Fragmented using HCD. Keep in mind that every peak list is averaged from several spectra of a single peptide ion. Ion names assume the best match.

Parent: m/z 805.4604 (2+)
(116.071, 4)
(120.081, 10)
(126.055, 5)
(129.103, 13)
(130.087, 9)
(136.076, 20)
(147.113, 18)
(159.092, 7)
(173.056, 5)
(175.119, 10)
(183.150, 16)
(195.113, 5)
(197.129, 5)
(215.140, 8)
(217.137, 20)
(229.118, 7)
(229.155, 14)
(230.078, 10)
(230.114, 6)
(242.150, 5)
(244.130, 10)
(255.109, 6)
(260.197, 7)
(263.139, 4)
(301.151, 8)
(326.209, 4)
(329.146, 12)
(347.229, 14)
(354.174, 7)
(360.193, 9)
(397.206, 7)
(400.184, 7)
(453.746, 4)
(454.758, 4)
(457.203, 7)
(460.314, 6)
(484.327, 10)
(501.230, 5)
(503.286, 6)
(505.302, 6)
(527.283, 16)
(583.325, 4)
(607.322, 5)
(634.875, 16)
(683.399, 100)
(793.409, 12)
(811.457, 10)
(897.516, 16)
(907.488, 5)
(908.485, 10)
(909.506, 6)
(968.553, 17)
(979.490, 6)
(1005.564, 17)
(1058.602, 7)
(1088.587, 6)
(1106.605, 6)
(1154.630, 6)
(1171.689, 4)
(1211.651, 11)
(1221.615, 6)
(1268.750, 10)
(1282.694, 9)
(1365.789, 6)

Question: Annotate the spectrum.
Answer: 147.113 -> y1, 260.197 -> y2, 347.229 -> y3, 460.314 -> y4, 1058.602 -> y9, 1171.689 -> y10, 1268.750 -> y11, 634.875 -> y11^2+, 1365.789 -> y12, 683.399 -> y12^2+, 129.103 -> y1-18, 130.087 -> y1-17, 217.137 -> a2, 607.322 -> internal PPLGNQ, 159.092 -> imm(W)

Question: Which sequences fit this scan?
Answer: {"MLPPLGNQWIISIK": "very high"}